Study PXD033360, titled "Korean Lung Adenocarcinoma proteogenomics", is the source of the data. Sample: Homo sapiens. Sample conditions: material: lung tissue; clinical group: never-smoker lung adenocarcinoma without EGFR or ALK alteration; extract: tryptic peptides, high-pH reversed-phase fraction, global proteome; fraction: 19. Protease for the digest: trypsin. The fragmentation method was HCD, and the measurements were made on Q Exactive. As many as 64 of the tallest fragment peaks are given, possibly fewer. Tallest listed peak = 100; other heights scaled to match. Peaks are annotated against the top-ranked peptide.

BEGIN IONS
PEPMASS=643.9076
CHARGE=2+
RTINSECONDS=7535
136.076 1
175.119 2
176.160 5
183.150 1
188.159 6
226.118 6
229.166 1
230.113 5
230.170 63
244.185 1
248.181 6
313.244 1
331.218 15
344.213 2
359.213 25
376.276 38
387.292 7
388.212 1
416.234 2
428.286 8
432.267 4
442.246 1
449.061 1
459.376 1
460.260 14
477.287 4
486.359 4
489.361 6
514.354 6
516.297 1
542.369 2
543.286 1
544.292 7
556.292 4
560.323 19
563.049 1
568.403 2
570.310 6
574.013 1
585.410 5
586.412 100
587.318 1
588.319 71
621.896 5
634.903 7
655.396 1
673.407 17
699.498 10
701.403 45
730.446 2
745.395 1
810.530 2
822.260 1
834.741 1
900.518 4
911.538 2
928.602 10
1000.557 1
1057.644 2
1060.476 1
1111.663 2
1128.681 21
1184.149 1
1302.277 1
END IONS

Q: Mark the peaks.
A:
230.113  TQ internal
230.170  tag ion
331.218  a1
359.213  b1
376.276  y1
432.267  a2
442.246  b2-18
460.260  b2
489.361  y2
560.323  a3
568.403  y3-18
570.310  b3-18
586.412  y3
588.319  b3
634.903  prec-18^2
673.407  a4
699.498  y4
701.403  b4
810.530  y5-17
911.538  b6
928.602  y6

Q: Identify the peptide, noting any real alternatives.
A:
1. (tmt)-ETQIPLK(tmt)	99%